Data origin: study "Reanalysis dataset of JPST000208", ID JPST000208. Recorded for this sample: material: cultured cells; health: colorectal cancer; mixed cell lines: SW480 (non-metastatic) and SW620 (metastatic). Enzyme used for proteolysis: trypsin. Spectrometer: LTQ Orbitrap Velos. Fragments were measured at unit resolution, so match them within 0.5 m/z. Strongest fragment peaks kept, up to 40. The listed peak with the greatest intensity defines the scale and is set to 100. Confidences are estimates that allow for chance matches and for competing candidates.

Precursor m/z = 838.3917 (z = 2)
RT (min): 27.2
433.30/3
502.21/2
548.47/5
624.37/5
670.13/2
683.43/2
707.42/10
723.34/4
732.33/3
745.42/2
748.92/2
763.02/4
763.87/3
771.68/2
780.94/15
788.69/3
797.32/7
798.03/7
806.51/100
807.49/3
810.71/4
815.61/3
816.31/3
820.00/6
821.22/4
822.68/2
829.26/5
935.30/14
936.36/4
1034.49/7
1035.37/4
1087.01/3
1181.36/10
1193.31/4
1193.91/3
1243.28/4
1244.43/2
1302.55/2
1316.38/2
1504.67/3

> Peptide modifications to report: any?
Yes, the peptide has oxidation on M2.

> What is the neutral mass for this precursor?
1674.769 Da, from (m/z − 1.00728) × 2.

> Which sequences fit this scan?
DM[Oxidation]TMFVTASKDNTAK 90% or DMTM[Oxidation]FVTASKDNTAK 10%
Positional isomers that this scan does not fully resolve.

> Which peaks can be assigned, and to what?
y4+ (433.30), y13++ (707.42), y14++ (780.94), y8-H2O+ (816.31), precursor-H2O++ (829.26), y9+ (935.30), y9+ M+1 (936.36), y10+ (1034.49), y10+ M+1 (1035.37), y11+ (1181.36), b11+ (1243.28), b11+ M+1 (1244.43)

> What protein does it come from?
Eukaryotic translation initiation factor 3 subunit I (EIF3I, Q13347), residues 199 to 213.

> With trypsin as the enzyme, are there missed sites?
Yes; the enzyme missed 1, after K10.

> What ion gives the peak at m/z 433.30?
The signal at m/z 433.30 is annotated y4+: the last 4 residues (NTAK), charge 1+.